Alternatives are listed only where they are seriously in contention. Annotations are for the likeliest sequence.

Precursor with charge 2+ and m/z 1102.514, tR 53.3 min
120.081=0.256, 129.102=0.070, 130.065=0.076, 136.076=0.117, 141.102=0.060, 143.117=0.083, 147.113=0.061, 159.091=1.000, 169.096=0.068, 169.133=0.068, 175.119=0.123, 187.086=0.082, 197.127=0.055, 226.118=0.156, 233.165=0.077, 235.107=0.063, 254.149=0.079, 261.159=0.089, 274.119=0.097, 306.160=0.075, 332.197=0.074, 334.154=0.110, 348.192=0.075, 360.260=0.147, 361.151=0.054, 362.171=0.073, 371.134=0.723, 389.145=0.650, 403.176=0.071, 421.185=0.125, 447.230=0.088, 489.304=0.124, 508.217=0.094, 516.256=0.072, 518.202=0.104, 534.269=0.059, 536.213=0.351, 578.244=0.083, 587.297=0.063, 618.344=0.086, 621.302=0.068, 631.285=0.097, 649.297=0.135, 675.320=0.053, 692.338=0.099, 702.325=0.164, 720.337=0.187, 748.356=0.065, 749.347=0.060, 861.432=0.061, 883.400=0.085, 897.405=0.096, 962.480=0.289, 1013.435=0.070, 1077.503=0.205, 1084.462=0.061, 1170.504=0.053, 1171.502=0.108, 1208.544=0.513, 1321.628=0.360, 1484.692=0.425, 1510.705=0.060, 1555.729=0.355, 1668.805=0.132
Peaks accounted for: 147.113 = y1; 360.260 = y3; 489.304 = y4; 618.344 = y5; 861.432 = y7; 962.480 = y8; 1077.503 = y9; 1208.544 = y10; 1321.628 = y11; 1484.692 = y12; 1555.729 = y13; 1668.805 = y14; 389.145 = b3; 536.213 = b4; 649.297 = b5; 720.337 = b6; 883.400 = b7; 129.102 = y1-H2O; 371.134 = b3-H2O; 518.202 = b4-H2O; 631.285 = b5-H2O; 702.325 = b6-H2O; 361.151 = a3; 508.217 = a4; 621.302 = a5; 692.338 = a6; 233.165 = int FL-CO; 235.107 = int AY; 261.159 = int FL; 274.119 = int SW; 306.160 = int WF-CO; 332.197 = int FLA; 334.154 = int WF; 348.192 = int LAY; 403.176 = int SWF-H2O; 421.185 = int SWF; 534.269 = int SWFL; 120.081 = imm(F); 136.076 = imm(Y); 159.091 = imm(W)
Top hit: DSWFLAYIMDTNEEEK(me)AK
Chance of being right: 85%
Molecular formula: C99H146N22O33S | Calculated mass: 2203.0143 Da | Bond coverage: 13 of 17

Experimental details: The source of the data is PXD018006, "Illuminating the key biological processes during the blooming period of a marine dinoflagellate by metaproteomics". Sample: Prorocentrum donghaiense. Trypsin digestion, Strata-X C18 desalting, high-pH reversed-phase fractionation into 10 fractions, each analysed twice by nano-LC-MS/MS on a Q Exactive HF, data-dependent top-30 acquisition, label-free. Sample conditions: material: cells (field phytoplankton); setting: coastal sea, dinoflagellate bloom area; extract: tryptic peptides, high-pH reversed-phase fraction. The protease used was trypsin. Tandem mass spectra were obtained on Q Exactive HF by means of HCD fragmentation.